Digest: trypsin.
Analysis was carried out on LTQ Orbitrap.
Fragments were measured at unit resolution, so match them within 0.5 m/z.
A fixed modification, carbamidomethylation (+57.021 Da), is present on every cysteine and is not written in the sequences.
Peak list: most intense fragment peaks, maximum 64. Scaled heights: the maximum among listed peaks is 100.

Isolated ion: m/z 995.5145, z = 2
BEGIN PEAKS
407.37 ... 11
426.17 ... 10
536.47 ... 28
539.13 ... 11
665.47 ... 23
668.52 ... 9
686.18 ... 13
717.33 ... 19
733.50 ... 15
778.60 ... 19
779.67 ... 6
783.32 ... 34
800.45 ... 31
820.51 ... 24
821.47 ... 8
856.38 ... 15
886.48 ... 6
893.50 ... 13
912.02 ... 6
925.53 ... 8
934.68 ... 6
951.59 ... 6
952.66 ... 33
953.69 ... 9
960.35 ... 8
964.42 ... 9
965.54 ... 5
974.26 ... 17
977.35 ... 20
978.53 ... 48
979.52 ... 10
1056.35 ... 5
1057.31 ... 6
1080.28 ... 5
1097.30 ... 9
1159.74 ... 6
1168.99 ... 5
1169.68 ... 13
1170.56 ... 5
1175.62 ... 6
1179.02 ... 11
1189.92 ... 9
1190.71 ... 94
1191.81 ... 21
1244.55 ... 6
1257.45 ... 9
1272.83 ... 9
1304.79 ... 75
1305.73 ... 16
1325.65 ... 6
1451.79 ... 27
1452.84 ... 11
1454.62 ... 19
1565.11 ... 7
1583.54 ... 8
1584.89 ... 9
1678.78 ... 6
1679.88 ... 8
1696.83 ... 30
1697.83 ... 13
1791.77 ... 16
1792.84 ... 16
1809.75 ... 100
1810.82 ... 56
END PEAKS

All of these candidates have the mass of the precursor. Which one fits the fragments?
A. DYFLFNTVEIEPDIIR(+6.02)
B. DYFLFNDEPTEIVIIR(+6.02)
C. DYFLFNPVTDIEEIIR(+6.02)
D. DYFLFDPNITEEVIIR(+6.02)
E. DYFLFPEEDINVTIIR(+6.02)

C
The b and y ions that match come to 14 for A, 14 for B, 21 for C, 14 for D and 13 for E.

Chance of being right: 99%
Marked peaks: 1809.75 (b15) | 1190.71 (y10) | 1304.79 (y11) | 1810.82 (b15+i) | 978.53 (b8-18) | 783.32 (b6-17) | 800.45 (b6) | 1696.83 (b14) | 536.47 (y4) | 1451.79 (y12) | 665.47 (y5) | 1191.81 (y10+i) | 1454.62 (b12) | 778.60 (y6) | 1305.73 (y11+i) | 893.50 (y7) | 1697.83 (b14+i) | 407.37 (y3) | 1452.84 (y12+i) | 426.17 (b3) | 1679.88 (b14-17) | 1325.65 (b11) | 1678.78 (b14-18) | 779.67 (y6+i)